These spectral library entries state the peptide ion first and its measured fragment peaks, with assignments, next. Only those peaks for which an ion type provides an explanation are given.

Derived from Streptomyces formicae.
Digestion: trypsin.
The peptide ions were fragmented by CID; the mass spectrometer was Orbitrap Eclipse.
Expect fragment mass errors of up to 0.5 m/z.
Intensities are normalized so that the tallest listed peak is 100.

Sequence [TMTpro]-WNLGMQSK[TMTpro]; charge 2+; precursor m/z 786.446
{451.21, 13} y1
{491.31, 37} b1
{538.33, 40} y2
{605.21, 21} b2
{666.38, 19} y3
{667.25, 6} y3 isotope
{718.47, 63} b3
{775.49, 18} b4
{777.37, 38} prec-H2O^2
{854.47, 100} y5
{855.28, 12} y5 isotope
{906.42, 22} b5
{967.54, 28} y6
{1034.51, 42} b6
{1035.55, 7} b6 isotope
{1081.64, 80} y7
{1082.61, 9} y7 isotope
{1121.57, 14} b7
How sure: 99%

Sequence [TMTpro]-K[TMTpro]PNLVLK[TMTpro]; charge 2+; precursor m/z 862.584
{451.29, 22} y1
{564.34, 18} y2
{663.43, 7} y3
{709.56, 6} a1
{737.53, 98} b1
{738.60, 10} b1 isotope
{853.36, 16} prec-H2O^2
{987.66, 100} y6
{1061.68, 13} b4
{1160.74, 26} b5
{1273.75, 25} b6
{1274.63, 4} b6 isotope
How sure: 98%

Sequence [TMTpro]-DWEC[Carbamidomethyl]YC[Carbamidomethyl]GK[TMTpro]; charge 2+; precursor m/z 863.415
{420.24, 48} b1
{421.28, 2} b1 isotope
{451.37, 17} y1
{508.43, 19} y2
{578.39, 3} a2
{606.38, 9} b2
{668.38, 23} y3
{669.41, 2} y3 isotope
{707.40, 4} a3
{735.35, 30} b3
{831.55, 24} y4
{854.48, 17} prec-H2O^2
{895.42, 19} b4
{896.27, 3} b4 isotope
{974.48, 5} y5-NH3
{991.54, 45} y5
{992.51, 6} y5 isotope
{1058.42, 18} b5
{1059.52, 3} b5 isotope
{1102.54, 4} y6-H2O
{1120.53, 21} y6
{1190.54, 5} a6
{1218.48, 23} b6
{1275.49, 12} b7
{1276.51, 2} b7 isotope
{1306.63, 100} y7
{1307.56, 16} y7 isotope
How sure: 99%